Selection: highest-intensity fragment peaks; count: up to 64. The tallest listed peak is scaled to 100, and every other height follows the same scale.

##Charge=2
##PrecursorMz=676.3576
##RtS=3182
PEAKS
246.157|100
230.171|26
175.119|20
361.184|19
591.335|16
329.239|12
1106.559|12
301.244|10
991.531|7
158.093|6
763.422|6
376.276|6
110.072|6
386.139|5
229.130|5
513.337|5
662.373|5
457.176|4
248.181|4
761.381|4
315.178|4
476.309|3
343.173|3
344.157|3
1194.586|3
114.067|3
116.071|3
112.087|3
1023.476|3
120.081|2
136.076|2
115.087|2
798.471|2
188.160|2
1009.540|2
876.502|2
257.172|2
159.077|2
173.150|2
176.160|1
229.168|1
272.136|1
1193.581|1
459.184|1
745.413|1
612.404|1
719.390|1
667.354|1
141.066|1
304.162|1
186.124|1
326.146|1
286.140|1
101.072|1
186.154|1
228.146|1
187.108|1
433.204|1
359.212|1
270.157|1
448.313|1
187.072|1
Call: [TMT6plex]-VFDATIDN[Deamidated]AR
Certainty: 99%
Mods: a TMT 6/10/11-plex tag on the N-terminus and deamidation on N8; Theoretical neutral mass: 1350.6982 Da; Error: +1.8 ppm; Backbone bonds with an ion: 9 of 9; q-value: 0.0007; Precursor neutral mass: 1350.701 Da
Matched peaks:
* 112.087 = imm(R-NH3)
* 120.081 = imm(F)
* 158.093 = y1-NH3
* 159.077 = DA-CO internal
* 175.119 = y1
* 187.072 = DA internal
* 228.146 = y2-H2O
* 229.130 = y2-NH3
* 230.171 = tag ion
* 246.157 = y2
* 301.244 = a1
* 329.239 = b1
* 343.173 = y3-H2O
* 344.157 = y3-NH3
* 361.184 = y3
* 448.313 = a2
* 459.184 = y4-NH3
* 476.309 = b2
* 591.335 = b3
* 662.373 = b4
* 667.354 = precursor-H2O²⁺
* 745.413 = b5-H2O
* 761.381 = y7
* 763.422 = b5
* 876.502 = b6
* 991.531 = b7
* 1023.476 = y9
* 1106.559 = b8

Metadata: Sample species: Oreochromis niloticus niloticus. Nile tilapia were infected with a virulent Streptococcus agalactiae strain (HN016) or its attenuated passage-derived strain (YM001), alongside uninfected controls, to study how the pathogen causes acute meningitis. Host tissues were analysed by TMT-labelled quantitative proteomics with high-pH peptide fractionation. Experimental condition: fraction: 5. The peptides come from proteins digested with trypsin. Run on Q Exactive, fragmented with HCD.